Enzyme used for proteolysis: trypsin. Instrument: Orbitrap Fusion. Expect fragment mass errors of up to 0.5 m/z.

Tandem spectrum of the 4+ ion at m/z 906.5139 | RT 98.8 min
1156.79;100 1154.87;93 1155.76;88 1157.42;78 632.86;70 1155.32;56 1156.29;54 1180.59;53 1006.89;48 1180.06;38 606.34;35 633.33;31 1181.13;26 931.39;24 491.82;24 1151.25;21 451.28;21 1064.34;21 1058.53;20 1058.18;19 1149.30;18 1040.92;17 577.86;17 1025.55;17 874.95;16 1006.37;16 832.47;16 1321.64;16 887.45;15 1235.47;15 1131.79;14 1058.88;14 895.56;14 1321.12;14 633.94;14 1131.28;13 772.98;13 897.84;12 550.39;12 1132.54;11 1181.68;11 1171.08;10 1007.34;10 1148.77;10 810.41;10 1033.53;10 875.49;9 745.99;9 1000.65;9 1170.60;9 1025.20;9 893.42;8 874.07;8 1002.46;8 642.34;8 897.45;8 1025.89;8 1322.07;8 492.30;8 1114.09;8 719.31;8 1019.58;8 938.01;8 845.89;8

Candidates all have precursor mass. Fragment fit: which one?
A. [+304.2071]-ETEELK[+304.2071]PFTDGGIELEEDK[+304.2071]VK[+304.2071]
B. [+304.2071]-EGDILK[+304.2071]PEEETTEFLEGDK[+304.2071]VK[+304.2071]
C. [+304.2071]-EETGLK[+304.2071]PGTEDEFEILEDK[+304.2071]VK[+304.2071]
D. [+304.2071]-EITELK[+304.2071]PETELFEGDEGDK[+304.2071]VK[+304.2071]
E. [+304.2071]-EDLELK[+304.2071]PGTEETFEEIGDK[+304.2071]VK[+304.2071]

Option B. Counting the matched b and y ions gives 7 for A, 28 for B, 8 for C, 14 for D and 15 for E.

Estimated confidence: 0.99
Fragment annotation: y5 = 1154.87 | b6++ = 632.86 | y15++ = 1180.59 | y18+++ = 1006.89 | b3 = 606.34 | y16+++ = 931.39 | y1 = 451.28 | b13++ = 1040.92 | y5++ = 577.86 | b19+++ = 1025.55 | b10++ = 874.95 | b5 = 832.47 | b18++ = 1321.64 | y10++ = 887.45 | b16++ = 1235.47 | y14++ = 1131.79 | y2 = 550.39 | b9++ = 810.41 | b8++ = 745.99 | b15++ = 1170.60 | y12++ = 1002.46 | y6++ = 642.34 | y3++ = 492.30 | b14++ = 1114.09 | b4 = 719.31 | y11++ = 938.01